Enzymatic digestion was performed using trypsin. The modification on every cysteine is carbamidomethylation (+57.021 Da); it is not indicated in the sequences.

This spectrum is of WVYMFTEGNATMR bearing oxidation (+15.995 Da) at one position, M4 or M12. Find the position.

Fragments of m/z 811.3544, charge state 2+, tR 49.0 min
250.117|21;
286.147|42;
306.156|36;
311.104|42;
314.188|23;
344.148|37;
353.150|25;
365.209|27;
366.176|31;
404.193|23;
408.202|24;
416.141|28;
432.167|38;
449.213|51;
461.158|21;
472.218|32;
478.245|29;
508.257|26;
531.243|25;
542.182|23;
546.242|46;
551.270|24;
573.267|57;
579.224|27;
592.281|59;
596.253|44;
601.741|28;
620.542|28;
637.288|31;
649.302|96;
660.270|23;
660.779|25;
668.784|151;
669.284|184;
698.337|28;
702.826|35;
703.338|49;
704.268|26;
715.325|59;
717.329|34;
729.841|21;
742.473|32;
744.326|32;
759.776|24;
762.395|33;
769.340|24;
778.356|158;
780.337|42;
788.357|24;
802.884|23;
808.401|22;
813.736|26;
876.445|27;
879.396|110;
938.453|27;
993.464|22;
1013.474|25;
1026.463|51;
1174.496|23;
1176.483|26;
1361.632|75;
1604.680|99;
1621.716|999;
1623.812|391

The site of modification is M4; the peptide is WVYM(+15.99)FTEGNATMR. The signal assigned to y6 at 649.302, y7 at 778.356 and y8 at 879.396 is compatible with M4 and not with M12.

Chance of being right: 0.99
Ion assignments: parent (1621.716), y11^2 isotope (669.284), y7 (778.356), y11^2 (668.784), y8 (879.396), y6 (649.302), y5 (592.281), y9 (1026.463), b3 (449.213), b4 (596.253), y2 (306.156), y4 (478.245), y11-NH3^2 (660.270)